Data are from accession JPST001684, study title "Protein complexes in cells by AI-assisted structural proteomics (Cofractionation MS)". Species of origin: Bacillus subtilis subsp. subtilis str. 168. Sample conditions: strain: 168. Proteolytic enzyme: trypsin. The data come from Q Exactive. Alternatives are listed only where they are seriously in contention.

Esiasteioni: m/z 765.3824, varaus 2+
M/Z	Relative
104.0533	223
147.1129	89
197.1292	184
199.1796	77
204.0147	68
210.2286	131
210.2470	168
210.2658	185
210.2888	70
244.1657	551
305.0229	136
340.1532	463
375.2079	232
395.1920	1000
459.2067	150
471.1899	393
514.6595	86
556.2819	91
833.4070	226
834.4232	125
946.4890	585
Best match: [Gln->pyro-Glu]-QIDMIITDIEMPK
Reliability: near certain
PTMs: cyclisation to pyroglutamate on the N-terminus
Theoretical neutral mass: 1528.7517 Da
Protein: Chemotaxis protein CheV (cheV, P37599)
Protein positions: 228-240
Taxon: Bacillus subtilis
Stretches of unproven order: Q1-D3, T7-E10
Matched peaks: 946.4890 = y(8), 244.1657 = y(2), 340.1532 = b(3), 471.1899 = b(4), 375.2079 = y(3), 833.4070 = y(7), 104.0533 = imm. M, 197.1292 = a(2), 459.2067 = internal TDIE, 147.1129 = y(1)